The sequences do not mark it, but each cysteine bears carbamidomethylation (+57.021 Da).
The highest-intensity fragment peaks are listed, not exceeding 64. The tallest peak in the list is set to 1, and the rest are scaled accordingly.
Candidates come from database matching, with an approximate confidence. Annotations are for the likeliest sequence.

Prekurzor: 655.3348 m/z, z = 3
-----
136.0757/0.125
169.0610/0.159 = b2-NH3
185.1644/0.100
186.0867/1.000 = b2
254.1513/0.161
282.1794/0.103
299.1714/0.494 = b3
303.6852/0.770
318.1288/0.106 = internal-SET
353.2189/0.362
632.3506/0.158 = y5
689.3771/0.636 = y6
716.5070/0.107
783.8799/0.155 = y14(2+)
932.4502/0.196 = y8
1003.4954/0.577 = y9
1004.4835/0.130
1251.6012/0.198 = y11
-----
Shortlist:
- ANLVVSETFANEGPTMKR (confidence 90%)
Modifications: none; Elemental formula: C84H138N24O28S; Monoisotopic mass: 1962.9833 Da; Precursor error: -0.4 ppm; Matched intensity: 66%; Backbone bonds with an ion: 8 of 17; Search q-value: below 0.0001; Taxon: Streptococcus mutans

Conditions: The biological material was derived from Streptococcus mutans serotype C. Recorded for this sample: material: cytoplasmic membrane; medium: Terleckyj defined medium; genotype: wild type. Digest: trypsin. Mass spectrometer: Q Exactive HF.